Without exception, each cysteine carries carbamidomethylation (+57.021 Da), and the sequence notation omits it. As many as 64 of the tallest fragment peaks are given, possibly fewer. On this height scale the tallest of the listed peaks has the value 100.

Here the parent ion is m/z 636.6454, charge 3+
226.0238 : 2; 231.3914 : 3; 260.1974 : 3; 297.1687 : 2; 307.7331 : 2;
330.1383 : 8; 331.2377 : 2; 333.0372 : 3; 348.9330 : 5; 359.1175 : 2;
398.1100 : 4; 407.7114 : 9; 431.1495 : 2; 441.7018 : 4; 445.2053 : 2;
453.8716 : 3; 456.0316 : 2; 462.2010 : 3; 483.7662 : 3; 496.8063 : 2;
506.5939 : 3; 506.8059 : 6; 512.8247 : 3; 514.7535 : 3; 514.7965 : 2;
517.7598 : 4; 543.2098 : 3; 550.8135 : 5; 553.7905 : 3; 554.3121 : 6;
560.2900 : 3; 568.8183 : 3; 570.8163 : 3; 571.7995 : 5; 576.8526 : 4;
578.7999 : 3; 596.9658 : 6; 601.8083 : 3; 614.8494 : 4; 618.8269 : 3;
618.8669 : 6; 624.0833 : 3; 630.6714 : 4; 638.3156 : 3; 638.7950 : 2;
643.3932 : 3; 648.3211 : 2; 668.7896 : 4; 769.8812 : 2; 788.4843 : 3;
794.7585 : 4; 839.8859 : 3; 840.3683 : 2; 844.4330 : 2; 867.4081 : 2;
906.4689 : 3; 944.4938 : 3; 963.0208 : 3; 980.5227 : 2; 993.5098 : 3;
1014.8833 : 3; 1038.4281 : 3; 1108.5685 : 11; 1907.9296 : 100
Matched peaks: y2 = 260.20; y3 = 331.24; y10++ = 560.29; y15++ = 839.89; parent = 1907.93
Peptide matches:
#1 TKDNNSEKTSDDIEALK - high
Chemical formula: C77H130N22O34
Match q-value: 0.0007
Protein: Lon protease homolog, mitochondrial (PIM1, P36775)
Protein positions: 876-892
Residues whose order the peaks leave open: T1-K2, D3-E7, K8-E14, L16-K17

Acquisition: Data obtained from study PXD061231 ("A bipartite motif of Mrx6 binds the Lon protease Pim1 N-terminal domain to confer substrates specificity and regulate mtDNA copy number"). Source organism: Saccharomyces cerevisiae. Enzyme: trypsin. Instrument | impact II. Note that fragments of known charge are reported as if singly charged.